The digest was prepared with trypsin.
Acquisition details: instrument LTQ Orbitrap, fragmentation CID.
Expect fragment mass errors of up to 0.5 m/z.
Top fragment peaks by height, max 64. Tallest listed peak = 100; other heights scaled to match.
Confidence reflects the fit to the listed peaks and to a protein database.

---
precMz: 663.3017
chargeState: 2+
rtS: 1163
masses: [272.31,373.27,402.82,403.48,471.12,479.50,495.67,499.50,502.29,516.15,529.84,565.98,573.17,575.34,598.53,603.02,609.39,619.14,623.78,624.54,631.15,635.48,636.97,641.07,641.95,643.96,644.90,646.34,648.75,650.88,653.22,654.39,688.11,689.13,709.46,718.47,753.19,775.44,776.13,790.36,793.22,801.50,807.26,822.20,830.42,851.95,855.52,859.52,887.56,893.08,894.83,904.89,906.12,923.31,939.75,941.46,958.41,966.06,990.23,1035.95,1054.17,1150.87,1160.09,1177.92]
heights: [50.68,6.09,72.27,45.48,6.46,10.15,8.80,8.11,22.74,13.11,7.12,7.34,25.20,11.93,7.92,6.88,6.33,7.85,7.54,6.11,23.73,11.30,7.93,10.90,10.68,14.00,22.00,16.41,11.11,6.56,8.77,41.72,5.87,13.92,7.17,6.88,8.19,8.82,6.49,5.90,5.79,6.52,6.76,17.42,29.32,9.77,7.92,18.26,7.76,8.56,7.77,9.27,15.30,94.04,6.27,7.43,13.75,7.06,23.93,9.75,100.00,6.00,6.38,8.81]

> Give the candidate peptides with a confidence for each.
M(+15.99)GYQQEAVMPR
Match confidence: almost certain

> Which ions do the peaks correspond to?
1054.17 (b(9)), 923.31 (b(8)), 402.82 (y(3)), 272.31 (y(2)), 654.39 (prec-18^2), 830.42 (y(7)), 573.17 (y(5)), 502.29 (y(4)), 958.41 (y(8)), 753.19 (b(6)), 941.46 (y(8)-17), 807.26 (b(7)-17)

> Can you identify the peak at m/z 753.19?
The identity of the m/z 753.19 peak is b(6): the first 6 residues (MGYQQE), charge 1+.

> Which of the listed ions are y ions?
y2, y3, y4, y5, y7 and y8.

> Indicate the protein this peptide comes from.
RimJ/RimL family protein N-acetyltransferase (C8U37_12334, A0A2T5IBS1), residues 148 to 158.